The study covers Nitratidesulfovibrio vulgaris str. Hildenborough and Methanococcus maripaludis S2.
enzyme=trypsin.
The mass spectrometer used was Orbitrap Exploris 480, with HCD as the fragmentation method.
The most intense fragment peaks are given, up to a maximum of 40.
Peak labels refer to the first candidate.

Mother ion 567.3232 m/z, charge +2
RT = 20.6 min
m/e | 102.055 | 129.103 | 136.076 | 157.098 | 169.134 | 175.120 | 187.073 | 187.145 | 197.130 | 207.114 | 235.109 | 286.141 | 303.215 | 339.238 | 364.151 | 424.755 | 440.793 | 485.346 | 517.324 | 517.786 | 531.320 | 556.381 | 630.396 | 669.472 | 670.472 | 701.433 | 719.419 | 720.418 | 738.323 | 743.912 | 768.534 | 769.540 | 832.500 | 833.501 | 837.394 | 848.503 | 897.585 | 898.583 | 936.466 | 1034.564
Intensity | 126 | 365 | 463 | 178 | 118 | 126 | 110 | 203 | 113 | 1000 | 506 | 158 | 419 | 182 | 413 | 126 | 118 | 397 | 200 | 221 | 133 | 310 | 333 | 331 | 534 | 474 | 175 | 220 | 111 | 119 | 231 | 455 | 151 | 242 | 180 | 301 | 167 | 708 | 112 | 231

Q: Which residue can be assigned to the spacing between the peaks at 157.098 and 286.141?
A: A residue mass of 129.043, that of glutamate (E), matches the observed gap of 129.043.

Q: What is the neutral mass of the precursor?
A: 1132.632 Da = 2 × (m/z − 1.00728).

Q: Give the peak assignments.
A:
* 175.12 = y1 +R
* 303.22 = y2 +K
* 630.40 = y5 +LVD
* 701.43 = y6 +A
* 848.50 = y7 +F
* 424.76 = y7++
* 1034.56 = y9 +GE
* 517.79 = y9++
* 157.10 = b2 +VG
* 286.14 = b3 +E
* 129.10 = a2
* 102.06 = Imm-E

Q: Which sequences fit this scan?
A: VGEFALVDKR
Assignment confidence: near certain, 99%
Could also be: none
Further peaks fit a co-eluting peptide: AYEVLAPLKK/2 at m/z 566.35, with b2 235.11, b3 364.15, y4 485.35, y5 556.38, y6 669.47, y7 768.53, y8 897.59